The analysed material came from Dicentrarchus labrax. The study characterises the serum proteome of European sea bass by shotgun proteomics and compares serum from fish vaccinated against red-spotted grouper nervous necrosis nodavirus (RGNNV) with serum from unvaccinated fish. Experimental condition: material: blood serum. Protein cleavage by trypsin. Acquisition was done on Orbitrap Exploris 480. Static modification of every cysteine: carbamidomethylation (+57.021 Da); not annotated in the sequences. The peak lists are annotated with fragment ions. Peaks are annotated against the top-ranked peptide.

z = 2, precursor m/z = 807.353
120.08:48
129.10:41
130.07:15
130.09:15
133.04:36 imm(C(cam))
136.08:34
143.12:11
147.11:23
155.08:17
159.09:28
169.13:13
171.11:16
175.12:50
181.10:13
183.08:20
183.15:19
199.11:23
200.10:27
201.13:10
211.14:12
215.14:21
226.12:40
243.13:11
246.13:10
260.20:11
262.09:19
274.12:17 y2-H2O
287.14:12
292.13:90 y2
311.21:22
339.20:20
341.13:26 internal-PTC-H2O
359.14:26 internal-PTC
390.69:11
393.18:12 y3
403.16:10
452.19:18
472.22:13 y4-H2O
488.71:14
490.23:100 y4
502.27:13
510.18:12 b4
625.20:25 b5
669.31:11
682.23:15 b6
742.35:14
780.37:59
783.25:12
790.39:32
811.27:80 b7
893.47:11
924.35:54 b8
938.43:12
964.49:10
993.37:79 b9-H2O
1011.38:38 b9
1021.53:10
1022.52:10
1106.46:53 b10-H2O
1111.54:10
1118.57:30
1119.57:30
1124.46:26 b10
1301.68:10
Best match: [-17.0265]-QTCHDGEISLPTCI [almost certain, 99%]
Modifications: cyclisation to pyroglutamate on the N-terminus | Formula: C66H104N18O25S2 | Matched intensity: 43% | Bond coverage: 9 of 13 | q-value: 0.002 | Protein: Sushi domain-containing protein (A0A8C4NNZ1) | Organism: Dicentrarchus labrax | Measured neutral mass: 1612.691 Da